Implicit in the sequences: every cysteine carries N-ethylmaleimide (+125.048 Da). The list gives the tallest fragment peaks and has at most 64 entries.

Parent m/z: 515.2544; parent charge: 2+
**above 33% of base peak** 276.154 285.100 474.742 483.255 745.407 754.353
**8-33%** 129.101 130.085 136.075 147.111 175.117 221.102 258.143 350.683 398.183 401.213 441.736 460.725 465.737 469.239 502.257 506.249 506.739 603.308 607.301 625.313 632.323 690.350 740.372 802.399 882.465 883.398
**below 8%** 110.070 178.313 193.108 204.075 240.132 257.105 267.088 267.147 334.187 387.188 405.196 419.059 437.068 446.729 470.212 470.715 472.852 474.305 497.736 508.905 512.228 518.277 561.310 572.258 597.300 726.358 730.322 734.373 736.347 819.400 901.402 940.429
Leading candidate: M[+15.9949]HLNLEEK (99%)
Chemical formula: C43H72N12O15S
Calculated mass: 1028.4961 Da
Matched intensity: 70%
Cleavages seen: 7 of 7
Observed mass: 1028.494 Da
Order not shown by the fragments: none
Annotated peaks:
110.070,immonium H
129.101,y1-H2O
130.085,y1-NH3
147.111,y1
221.102,b2-CH4SO
257.105,a2
258.143,y2-H2O
267.088,b2-H2O
276.154,y2
285.100,b2
334.187,b3-CH4SO
387.188,y3-H2O
398.183,b3
405.196,y3
441.736,y7++
483.255,precursor-CH4SO++
506.249,precursor-H2O++
506.739,precursor-NH3++
512.228,b4
518.277,y4
561.310,b5-CH4SO
607.301,b5-H2O
625.313,b5
632.323,y5
690.350,b6-CH4SO
726.358,a6
736.347,b6-H2O
745.407,y6
754.353,b6
819.400,b7-CH4SO
882.465,y7
883.398,b7

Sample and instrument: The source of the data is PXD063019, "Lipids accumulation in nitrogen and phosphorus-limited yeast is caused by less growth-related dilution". The study covers Yarrowia lipolytica and Rhodotorula toruloides. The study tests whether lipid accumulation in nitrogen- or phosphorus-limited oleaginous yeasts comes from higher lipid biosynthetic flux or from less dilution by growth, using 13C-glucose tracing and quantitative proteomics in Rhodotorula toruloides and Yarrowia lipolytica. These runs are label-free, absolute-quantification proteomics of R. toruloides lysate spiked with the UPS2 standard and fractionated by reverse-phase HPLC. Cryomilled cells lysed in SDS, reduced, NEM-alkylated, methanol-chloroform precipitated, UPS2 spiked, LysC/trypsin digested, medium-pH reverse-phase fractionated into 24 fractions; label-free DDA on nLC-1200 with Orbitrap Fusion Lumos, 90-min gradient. Experimental condition: strain: IFO0880; material: cells; method: label-free data-dependent acquisition, Orbitrap Fusion Lumos. Protein cleavage by trypsin. MS/MS fragmentation: HCD.